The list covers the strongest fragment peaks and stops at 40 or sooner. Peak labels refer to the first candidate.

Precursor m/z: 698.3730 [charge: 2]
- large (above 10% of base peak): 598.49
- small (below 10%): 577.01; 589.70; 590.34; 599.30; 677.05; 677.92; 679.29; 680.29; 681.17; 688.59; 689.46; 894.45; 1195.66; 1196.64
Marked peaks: -
First choice: no peptide assigned
Neutral mass: 1394.731 Da

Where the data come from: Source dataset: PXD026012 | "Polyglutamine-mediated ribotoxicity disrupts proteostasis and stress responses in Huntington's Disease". Species listed for the study: Homo sapiens and Mus musculus. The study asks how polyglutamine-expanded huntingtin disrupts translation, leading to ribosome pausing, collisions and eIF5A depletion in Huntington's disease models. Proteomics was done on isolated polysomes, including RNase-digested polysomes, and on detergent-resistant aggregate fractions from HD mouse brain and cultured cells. Polysome or detergent-resistant aggregate proteins precipitated with methanol-chloroform, reduced, alkylated and trypsin digested in urea. Peptides were separated by nanoLC on a C18 EASY-Spray column and analysed by data-dependent MS/MS on a Q Exactive Plus or Orbitrap Elite. The enzyme used for digestion was trypsin. Fragment tolerance: 0.5 m/z.